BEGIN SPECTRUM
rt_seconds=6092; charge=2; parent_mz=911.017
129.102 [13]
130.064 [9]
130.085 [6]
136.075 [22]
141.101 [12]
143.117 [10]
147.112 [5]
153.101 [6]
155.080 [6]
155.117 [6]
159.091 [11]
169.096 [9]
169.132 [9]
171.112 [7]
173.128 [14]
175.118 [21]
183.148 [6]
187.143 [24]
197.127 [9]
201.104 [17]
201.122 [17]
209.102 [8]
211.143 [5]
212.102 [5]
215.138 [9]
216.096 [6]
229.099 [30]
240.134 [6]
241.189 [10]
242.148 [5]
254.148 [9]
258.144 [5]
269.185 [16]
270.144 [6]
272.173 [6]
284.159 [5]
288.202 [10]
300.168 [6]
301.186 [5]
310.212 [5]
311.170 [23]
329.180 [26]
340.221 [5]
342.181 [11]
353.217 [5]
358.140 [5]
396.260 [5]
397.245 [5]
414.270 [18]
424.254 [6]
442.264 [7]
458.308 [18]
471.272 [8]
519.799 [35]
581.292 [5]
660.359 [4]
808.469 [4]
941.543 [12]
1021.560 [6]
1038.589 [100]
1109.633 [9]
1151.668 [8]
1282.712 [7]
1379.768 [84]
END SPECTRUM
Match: SLAGLPMLPPLASDVLAR
Confidence: confident, 98%
Mods: none
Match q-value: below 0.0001
Protein: Probable nicotinate-nucleotide adenylyltransferase (nadD, A0A0K2G904)
Residues: 140-157
Species: Nitrospira moscoviensis
Precursor neutral mass: 1820.019 Da
Residues whose order the peaks leave open: S1-L2, A3-G4, P10-A12, S13-D14, V15-A17
Identified fragments: [(1038.589, "y_10"), (1379.768, "y_13"), (519.799, "y_10++"), (229.099, "internal PM"), (329.180, "b_4"), (311.170, "b_4-H2O"), (175.118, "y_1"), (458.308, "y_4"), (414.270, "a_5"), (201.104, "internal PM-CO"), (201.122, "b_2"), (173.128, "a_2"), (941.543, "y_9"), (342.181, "internal LPM"), (143.117, "internal GL-CO"), (254.148, "b_3-H2O"), (471.272, "y_9++"), (1151.668, "y_11"), (1282.712, "y_12"), (442.264, "b_5"), (171.112, "internal GL"), (424.254, "b_5-H2O"), (1021.560, "y_10-NH3"), (183.148, "internal LP-CO"), (301.186, "a_4"), (211.143, "internal LP"), (581.292, "internal PPLASD"), (242.148, "internal LAG"), (660.359, "y_6")]

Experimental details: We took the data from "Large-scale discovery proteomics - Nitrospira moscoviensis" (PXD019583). Sample origin: Nitrospira moscoviensis. Recorded for this sample: run type: fraction series; strain: M-1; genome: NZ_CP011801.1; material: cells; medium: NOB mineral salts medium with nitrite; setting: membrane bioreactor, steady state; extract: soluble protein fraction, high pH reversed-phase fractionated; fraction: high pH fraction 8. The proteins underwent trypsin digestion. The mass spectrometer used for acquisition was Q Exactive.